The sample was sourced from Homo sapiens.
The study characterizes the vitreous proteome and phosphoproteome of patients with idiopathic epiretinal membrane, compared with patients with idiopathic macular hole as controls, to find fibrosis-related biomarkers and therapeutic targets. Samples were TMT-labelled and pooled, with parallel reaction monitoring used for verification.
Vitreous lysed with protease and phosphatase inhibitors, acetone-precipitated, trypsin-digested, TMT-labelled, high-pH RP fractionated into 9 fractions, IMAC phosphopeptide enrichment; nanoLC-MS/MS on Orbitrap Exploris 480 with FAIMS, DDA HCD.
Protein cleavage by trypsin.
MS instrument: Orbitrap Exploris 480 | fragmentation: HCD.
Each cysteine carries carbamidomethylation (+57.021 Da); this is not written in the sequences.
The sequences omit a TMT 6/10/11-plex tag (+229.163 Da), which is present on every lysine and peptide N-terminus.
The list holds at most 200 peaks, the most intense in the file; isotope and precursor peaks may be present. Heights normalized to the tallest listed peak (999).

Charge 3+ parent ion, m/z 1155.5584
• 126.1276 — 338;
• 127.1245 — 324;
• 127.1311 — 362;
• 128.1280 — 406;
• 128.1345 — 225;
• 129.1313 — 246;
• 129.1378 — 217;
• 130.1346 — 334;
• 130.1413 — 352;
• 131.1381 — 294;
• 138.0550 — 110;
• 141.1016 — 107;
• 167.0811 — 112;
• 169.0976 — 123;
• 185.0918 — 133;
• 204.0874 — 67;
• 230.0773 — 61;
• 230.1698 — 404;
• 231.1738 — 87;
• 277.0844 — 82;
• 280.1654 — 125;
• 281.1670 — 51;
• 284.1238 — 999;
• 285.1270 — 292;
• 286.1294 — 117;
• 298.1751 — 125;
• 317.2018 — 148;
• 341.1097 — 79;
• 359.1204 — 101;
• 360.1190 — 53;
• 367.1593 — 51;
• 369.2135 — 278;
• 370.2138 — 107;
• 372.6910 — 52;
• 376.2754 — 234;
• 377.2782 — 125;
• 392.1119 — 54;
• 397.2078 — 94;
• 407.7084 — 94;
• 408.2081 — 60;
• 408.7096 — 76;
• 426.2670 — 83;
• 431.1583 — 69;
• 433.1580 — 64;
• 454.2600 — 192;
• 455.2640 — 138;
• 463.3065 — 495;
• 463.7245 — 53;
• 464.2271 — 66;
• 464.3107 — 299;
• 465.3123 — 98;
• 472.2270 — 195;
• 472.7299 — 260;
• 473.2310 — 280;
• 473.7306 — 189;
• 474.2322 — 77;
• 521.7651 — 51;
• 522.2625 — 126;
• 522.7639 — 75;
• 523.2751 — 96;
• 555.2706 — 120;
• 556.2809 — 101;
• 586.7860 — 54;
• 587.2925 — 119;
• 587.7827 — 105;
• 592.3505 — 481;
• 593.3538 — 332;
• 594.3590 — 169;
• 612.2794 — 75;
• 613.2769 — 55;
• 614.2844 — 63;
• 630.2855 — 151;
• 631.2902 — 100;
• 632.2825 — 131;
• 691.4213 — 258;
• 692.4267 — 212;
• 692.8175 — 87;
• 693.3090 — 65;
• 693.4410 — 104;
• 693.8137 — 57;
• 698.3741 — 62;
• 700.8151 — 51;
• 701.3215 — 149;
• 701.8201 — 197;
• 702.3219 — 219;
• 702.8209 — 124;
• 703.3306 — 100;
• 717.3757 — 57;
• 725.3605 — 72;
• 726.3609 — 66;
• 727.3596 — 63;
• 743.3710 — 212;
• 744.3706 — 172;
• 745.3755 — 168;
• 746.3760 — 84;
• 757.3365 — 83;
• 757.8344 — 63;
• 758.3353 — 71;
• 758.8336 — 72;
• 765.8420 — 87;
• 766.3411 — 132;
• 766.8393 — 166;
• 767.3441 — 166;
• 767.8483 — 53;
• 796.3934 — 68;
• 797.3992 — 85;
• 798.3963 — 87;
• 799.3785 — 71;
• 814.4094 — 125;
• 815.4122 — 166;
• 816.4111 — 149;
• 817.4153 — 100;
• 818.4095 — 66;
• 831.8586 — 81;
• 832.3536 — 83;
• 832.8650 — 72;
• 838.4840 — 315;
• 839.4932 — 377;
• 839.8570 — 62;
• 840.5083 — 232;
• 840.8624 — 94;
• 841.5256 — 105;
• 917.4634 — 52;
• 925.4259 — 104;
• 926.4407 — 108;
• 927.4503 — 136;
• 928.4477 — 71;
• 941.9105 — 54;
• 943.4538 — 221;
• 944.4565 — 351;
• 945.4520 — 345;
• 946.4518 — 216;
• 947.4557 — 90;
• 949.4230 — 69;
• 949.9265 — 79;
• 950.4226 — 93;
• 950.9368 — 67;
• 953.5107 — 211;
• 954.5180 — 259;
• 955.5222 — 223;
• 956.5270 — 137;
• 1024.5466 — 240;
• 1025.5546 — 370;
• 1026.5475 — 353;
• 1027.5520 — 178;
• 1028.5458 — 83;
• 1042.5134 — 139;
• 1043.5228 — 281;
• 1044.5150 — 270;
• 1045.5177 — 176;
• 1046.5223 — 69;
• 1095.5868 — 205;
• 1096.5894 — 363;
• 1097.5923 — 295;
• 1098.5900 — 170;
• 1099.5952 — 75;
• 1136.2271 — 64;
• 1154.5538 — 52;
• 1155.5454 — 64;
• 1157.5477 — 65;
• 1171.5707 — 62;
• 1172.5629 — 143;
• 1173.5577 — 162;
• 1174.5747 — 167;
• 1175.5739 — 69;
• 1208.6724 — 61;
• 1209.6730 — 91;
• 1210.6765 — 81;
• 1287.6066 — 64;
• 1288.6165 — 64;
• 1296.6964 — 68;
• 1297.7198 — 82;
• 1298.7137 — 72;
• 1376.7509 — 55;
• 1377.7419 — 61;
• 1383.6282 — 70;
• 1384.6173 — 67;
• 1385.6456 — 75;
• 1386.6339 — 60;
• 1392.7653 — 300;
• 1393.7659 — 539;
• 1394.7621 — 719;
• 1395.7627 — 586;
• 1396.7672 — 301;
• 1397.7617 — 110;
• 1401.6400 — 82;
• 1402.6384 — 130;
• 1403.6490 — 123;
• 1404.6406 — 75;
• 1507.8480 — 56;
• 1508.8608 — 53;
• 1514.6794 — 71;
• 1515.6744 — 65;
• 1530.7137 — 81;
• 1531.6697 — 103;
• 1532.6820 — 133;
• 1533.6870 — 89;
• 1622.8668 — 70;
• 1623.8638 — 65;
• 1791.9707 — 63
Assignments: 126.1276: reporter ion; 127.1245: reporter ion; 127.1311: reporter ion; 128.1280: reporter ion; 128.1345: reporter ion; 129.1313: reporter ion; 129.1378: reporter ion; 130.1346: reporter ion; 130.1413: reporter ion; 131.1381: reporter ion; 230.1698: cleaved tag; 231.1738: cleaved tag isotope; 280.1654: internal LPS-H2O; 281.1670: internal LPS-H2O isotope; 284.1238: internal PAD; 285.1270: internal PAD isotope; 286.1294: internal PAD 2nd isotope; 298.1751: internal LPS; 317.2018: b1+; 341.1097: internal END-H2O; 359.1204: internal END; 369.2135: internal PSLA; 370.2138: internal PSLA isotope; 376.2754: y1+; 377.2782: y1+ isotope; 392.1119: internal DEM[+15.9949]; 397.2078: internal PADL; 407.7084: b5++; 408.2081: b5++ isotope; 431.1583: internal M[+15.9949]PAD; 463.3065: y2+; 464.3107: y2+ isotope; 465.3123: y2+ 2nd isotope; 472.2270: b6++; 521.7651: b7++; 592.3505: y3+; 593.3538: y3+ isotope; 594.3590: y3+ 2nd isotope; 612.2794: b3-H2O+; 630.2855: b3+; 631.2902: b3+ isotope; 691.4213: y4+; 692.4267: y4+ isotope; 700.8151: b10++; 725.3605: b4-H2O+; 726.3609: b4-H2O+ isotope; 727.3596: b4-H2O+ 2nd isotope; 743.3710: b4+; 744.3706: b4+ isotope; 745.3755: b4+ 2nd isotope; 746.3760: b4+ 3rd isotope; 796.3934: b5-H2O+; 814.4094: b5+; 838.4840: y5+; 925.4259: b6-H2O+; 943.4538: b6+; 953.5107: y6+; 1024.5466: y7+; 1042.5134: b7+; 1095.5868: y8+; 1171.5707: b8+; 1208.6724: y9+; 1392.7653: y11+
Call: SH[+15.9949]CIAEVENDEM[+15.9949]PADLPSLAADFVESK (60%); alternatively SH[+15.9949]CIAEVENDEMP[+15.9949]ADLPSLAADFVESK (10%)
Neutral mass: 3463.653 Da